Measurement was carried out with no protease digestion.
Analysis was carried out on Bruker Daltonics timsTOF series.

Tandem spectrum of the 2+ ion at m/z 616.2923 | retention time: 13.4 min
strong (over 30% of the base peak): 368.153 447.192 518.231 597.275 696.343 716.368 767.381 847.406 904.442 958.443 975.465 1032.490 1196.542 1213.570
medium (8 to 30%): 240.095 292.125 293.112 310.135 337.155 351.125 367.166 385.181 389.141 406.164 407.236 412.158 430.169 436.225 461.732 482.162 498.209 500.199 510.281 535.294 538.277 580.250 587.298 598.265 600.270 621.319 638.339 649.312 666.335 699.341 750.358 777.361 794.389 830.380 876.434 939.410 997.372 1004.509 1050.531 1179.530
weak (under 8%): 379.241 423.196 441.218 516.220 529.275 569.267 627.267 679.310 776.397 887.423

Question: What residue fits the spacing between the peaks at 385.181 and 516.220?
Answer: Delta = 131.039; match: methionine (M) (residue mass 131.040).

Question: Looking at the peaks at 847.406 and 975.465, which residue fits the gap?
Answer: The residue mass of glutamine (Q) is 128.059, which matches the gap of 128.059.

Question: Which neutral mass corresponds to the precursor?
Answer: The calculation (m/z − 1.00728) × 2 returns 1230.570 Da.

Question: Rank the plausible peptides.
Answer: QQQMVVAHQY
Reliability: 99%
Lower-ranked matches: n/a

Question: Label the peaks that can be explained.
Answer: b2-NH3 = 240.095, y2-H2O = 292.125, y2-NH3 = 293.112, y2 = 310.135, internal AHQ = 337.155, b3-H2O = 367.166, b3-NH3 = 368.153, b3 = 385.181, internal VVAH = 407.236, y3-NH3 = 430.169, internal VAHQ = 436.225, y3 = 447.192, b8++ = 461.732, b4-H2O = 498.209, b4 = 516.220, y4 = 518.231, b5-H2O = 597.275, b5-NH3 = 598.265, y5-NH3 = 600.270, b6-H2O = 696.343, y6-NH3 = 699.341, y6 = 716.368, b7-H2O = 767.381, y7-NH3 = 830.380, y7 = 847.406, b8-H2O = 904.442, y8-NH3 = 958.443, y8 = 975.465, b9-H2O = 1032.490

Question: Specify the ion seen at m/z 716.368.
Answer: That peak, m/z 716.368, is y6: the last 6 residues (VVAHQY), charge 1+.

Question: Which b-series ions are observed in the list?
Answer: b3, b4 and b8.